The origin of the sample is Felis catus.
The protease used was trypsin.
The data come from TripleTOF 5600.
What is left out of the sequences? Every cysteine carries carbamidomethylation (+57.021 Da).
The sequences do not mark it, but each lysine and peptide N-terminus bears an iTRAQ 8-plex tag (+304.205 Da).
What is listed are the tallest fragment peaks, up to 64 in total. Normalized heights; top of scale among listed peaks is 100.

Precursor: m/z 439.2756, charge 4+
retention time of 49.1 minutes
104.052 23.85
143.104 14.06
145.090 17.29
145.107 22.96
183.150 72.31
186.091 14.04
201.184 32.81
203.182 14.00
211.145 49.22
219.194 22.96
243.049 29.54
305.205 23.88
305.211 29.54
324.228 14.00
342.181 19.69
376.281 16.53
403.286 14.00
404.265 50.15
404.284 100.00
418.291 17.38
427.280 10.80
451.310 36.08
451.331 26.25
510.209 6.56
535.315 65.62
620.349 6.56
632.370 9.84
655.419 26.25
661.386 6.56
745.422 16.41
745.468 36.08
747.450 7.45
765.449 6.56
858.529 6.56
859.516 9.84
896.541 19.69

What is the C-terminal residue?
Lysine, written K.

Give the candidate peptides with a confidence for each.
#1 VMPLIIQGFK 99%

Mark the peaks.
104.052: imm(M), 305.211: cleaved tag, 324.228: PLI internal, 342.181: MPL internal, 376.281: a1, 404.284: b1, 451.310: y1, 535.315: b2, 632.370: b3, 655.419: y3, 745.468: b4, 765.449: y4-H2O, 858.529: b5, 896.541: y5

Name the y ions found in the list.
y1, y3 and y5.

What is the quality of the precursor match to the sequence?
The deviation from the calculated m/z of 439.2769 is -3.0 ppm.

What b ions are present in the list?
b1, b2, b3, b4 and b5.